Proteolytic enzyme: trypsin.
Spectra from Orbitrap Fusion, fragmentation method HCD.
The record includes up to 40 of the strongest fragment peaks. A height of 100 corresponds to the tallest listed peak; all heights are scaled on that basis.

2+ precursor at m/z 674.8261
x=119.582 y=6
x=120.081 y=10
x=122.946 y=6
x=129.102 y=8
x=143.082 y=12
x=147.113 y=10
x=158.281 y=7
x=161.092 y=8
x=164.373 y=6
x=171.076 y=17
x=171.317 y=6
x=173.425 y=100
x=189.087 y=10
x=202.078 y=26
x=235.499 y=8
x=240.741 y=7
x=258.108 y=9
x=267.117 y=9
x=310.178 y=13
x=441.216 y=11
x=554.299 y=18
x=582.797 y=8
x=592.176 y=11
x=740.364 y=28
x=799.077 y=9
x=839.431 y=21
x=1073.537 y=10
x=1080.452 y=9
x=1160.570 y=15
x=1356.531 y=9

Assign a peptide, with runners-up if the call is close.
1. STSSFVGELMYK [very strong, 99%]

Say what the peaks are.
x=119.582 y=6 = n/a
x=120.081 y=10 = imm F
x=122.946 y=6 = n/a
x=129.102 y=8 = y1-H2O+
x=143.082 y=12 = n/a
x=147.113 y=10 = y1+
x=158.281 y=7 = n/a
x=161.092 y=8 = a2+
x=164.373 y=6 = n/a
x=171.076 y=17 = b2-H2O+
x=171.317 y=6 = n/a
x=173.425 y=100 = n/a
x=189.087 y=10 = b2+
x=202.078 y=26 = n/a
x=235.499 y=8 = n/a
x=240.741 y=7 = n/a
x=258.108 y=9 = b3-H2O+
x=267.117 y=9 = n/a
x=310.178 y=13 = y2+
x=441.216 y=11 = y3+
x=554.299 y=18 = y4+
x=582.797 y=8 = n/a
x=592.176 y=11 = n/a
x=740.364 y=28 = y6+
x=799.077 y=9 = n/a
x=839.431 y=21 = y7+
x=1073.537 y=10 = y9+
x=1080.452 y=9 = n/a
x=1160.570 y=15 = y10+
x=1356.531 y=9 = n/a

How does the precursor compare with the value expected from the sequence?
Since the calculated m/z is 674.8263, the error works out to -0.3 ppm.

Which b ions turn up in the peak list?
b2.

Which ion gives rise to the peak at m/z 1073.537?
Ion: y9+. m/z: 1073.537. Corresponds to the last 9 residues (SFVGELMYK), charge 1+.

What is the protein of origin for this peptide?
Calcium-binding mitochondrial carrier protein Aralar1 (LOC106581769, A0A1S3NW82, Salmo salar), residues 360 to 371 (shared; other genes: 2).